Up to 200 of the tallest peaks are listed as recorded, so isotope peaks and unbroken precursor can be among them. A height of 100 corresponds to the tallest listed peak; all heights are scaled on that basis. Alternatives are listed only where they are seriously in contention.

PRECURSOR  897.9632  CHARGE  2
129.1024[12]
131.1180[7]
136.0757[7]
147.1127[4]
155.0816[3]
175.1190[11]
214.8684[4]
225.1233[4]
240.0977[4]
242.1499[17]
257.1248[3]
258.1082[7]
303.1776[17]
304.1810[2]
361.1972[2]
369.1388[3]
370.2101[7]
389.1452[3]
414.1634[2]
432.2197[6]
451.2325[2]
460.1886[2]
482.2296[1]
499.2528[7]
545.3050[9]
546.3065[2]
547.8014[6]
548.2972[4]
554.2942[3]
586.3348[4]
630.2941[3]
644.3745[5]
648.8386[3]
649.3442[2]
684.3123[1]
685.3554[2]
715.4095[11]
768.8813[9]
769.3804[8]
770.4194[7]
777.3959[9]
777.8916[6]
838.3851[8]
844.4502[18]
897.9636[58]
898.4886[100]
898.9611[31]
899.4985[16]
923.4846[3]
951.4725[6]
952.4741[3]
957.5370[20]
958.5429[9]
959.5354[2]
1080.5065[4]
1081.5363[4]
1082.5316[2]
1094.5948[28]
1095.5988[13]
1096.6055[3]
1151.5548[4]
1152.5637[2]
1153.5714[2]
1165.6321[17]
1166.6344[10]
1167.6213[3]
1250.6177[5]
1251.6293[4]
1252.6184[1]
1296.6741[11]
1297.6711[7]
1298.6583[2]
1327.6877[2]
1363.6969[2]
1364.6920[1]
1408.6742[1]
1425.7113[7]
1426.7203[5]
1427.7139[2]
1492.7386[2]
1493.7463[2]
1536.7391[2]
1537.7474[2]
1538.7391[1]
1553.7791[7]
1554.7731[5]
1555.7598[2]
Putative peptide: LQQEMAHLEAVLEQR, probability 99%
PTMs: none; Formula: C76H127N23O25S; Monoisotopic mass: 1793.9094 Da; Error: +1.4 ppm; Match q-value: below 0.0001; Protein match: Breast cancer type 1 susceptibility protein homolog (Brca1, P48754); Location: 1363-1377; Organism: Mus musculus; Observed mass: 1793.912 Da
Peak annotations: 175.1190: y1, 225.1233: b2-NH3, 240.0977: int. QE-H2O, 242.1499: b2, 257.1248: int. QQ, 258.1082: int. QE, 303.1776: y2, 304.1810: y2 iso1, 370.2101: b3, 432.2197: y3, 451.2325: int. AHLE, 460.1886: int. QEMA, 482.2296: b4-NH3, 499.2528: b4, 545.3050: y4, 546.3065: y4 iso1, 547.8014: y9^2, 630.2941: b5, 644.3745: y5, 648.8386: y11^2, 649.3442: y11^2 iso1, 684.3123: b6-NH3, 715.4095: y6, 768.8813: y13-NH3^2, 769.3804: y13-NH3^2 iso1, 777.3959: y13^2, 777.8916: y13^2 iso1, 838.3851: b7, 844.4502: y7, 897.9636: prec^2, 951.4725: b8, 952.4741: b8 iso1, 957.5370: y8, 958.5429: y8 iso1, 1080.5065: b9, 1094.5948: y9, 1095.5988: y9 iso1, 1096.6055: y9 iso2, 1151.5548: b10, 1152.5637: b10 iso1, 1153.5714: b10 iso2, 1165.6321: y10, 1166.6344: y10 iso1, 1250.6177: b11, 1251.6293: b11 iso1, 1296.6741: y11, 1297.6711: y11 iso1, 1363.6969: b12, 1364.6920: b12 iso1, 1408.6742: y12-NH3, 1425.7113: y12, 1426.7203: y12 iso1, 1427.7139: y12 iso2, 1492.7386: b13, 1493.7463: b13 iso1, 1536.7391: y13-NH3, 1537.7474: y13-NH3 iso1, 1538.7391: y13-NH3 iso2, 1553.7791: y13, 1554.7731: y13 iso1

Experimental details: Taxon: Mus musculus. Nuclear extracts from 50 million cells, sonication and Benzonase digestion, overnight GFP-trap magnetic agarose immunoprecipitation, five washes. Sample details: material: nuclear extract; extract: GFP-trap immunoprecipitate. Digestion: trypsin. Peptides were fragmented with HCD and the spectra were recorded on Q Exactive HF-X.